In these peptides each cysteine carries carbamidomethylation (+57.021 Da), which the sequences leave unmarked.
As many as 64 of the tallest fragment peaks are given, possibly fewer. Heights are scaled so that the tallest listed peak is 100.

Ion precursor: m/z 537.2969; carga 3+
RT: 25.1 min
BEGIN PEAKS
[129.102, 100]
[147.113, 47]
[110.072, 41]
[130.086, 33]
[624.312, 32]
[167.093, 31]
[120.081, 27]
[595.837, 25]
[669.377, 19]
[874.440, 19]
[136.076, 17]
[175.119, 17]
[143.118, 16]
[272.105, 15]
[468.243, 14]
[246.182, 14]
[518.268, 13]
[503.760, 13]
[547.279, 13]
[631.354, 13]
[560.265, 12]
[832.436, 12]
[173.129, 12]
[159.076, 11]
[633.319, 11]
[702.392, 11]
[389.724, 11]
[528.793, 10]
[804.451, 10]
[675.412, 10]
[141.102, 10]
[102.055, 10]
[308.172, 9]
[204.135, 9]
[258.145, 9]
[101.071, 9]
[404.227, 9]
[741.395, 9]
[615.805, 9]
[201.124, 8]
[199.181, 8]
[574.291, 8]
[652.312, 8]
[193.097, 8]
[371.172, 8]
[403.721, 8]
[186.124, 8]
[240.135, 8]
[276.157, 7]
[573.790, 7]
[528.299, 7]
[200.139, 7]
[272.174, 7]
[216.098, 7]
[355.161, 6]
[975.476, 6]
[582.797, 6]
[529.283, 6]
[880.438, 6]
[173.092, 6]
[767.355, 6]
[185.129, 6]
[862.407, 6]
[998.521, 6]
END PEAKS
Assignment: no reliable match

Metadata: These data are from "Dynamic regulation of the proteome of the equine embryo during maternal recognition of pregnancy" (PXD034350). Species sampled: Equus caballus. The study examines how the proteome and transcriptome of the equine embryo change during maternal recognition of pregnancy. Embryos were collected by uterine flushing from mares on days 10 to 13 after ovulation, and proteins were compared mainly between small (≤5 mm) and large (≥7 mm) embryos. Conditions of this sample: material: embryo (conceptus). Peptides were produced with trypsin as the protease. Mass spectrometer: Q Exactive HF. Fragmentation method: HCD.